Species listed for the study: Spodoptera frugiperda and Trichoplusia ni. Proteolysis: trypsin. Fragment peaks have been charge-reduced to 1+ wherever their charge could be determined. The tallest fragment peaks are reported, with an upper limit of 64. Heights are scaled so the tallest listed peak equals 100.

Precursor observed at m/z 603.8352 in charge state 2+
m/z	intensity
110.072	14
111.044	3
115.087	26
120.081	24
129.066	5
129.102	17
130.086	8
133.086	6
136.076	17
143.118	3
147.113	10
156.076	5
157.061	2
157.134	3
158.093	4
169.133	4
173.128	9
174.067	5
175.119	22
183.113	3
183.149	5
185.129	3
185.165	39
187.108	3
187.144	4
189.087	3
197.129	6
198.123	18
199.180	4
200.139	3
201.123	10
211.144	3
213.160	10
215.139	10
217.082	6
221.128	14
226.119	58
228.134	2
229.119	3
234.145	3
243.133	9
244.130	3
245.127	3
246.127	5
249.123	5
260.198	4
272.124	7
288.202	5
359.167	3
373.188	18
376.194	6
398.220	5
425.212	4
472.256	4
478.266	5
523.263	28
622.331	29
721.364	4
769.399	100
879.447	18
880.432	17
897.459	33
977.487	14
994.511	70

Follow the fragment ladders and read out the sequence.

Neutral mass 1205.656 Da (precursor m/z 603.8352, 2+).

y ladder, starting at 19.018 for water plus a proton, read from the C-terminus:
y1 175.119: +156.101 = R
y3 376.194: +201.075 = a gap (could be N + S, in either order)
y4 523.263: +147.069 = F
y5 622.331: +99.068 = V
y6 769.399: +147.068 = F
y7 897.459: +128.060 = Q
y8 994.511: +97.052 = P
From: last y ion; to: whole peptide (MH+); difference: 212.15 = a gap (could be L/I + V, in either order)

These steps get as far as {212.15}PQFVF{201.075}R, leaving the gaps open.

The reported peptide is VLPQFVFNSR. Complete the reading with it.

- VL: calculated 212.152, observed 212.15
- NS: calculated 201.075, observed 201.075
The peptide's calculated mass is 1205.656 Da.

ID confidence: near certain, 99%
Peak labels: 175.119: y1, 376.194: y3, 523.263: y4, 622.331: y5, 769.399: y6, 897.459: y7, 994.511: y8, 213.160: b2, 158.093: y1-NH3, 245.127: y2-NH3, 359.167: y3-NH3, 879.447: y7-H2O, 880.432: y7-NH3, 977.487: y8-NH3, 185.165: a2, 183.149: LP-CO internal, 198.123: PQ-CO internal, 211.144: LP internal, 226.119: PQ internal, 373.188: PQF internal, 472.256: PQFV internal, 120.081: immonium F